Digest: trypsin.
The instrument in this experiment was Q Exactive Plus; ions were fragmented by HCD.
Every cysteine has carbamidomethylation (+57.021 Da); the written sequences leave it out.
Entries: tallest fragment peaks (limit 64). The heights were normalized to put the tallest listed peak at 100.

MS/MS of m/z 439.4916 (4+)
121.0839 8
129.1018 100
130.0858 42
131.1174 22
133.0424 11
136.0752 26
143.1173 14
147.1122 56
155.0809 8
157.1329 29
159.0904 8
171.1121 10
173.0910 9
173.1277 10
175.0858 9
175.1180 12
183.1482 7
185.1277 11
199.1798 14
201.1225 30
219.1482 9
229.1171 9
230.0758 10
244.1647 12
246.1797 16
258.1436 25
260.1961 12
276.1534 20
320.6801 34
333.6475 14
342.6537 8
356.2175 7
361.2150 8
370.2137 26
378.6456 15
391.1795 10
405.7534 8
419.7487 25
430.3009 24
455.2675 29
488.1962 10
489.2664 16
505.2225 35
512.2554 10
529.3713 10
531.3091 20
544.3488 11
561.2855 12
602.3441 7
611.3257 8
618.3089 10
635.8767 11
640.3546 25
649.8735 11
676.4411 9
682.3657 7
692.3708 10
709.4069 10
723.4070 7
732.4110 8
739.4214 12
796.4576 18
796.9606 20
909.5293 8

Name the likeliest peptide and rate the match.
1. KVFGAHVVAIDINDEK - 99%

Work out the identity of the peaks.
147.1122: y1; 276.1534: y2; 391.1795: y3; 505.2225: y4; 618.3089: y5; 640.3546: b6; 320.6801: b6^2; 739.4214: b7; 370.2137: b7^2; 419.7487: b8^2; 909.5293: b9; 455.2675: b9^2; 129.1018: y1-H2O; 130.0858: y1-NH3; 258.1436: y2-H2O; 488.1962: y4-NH3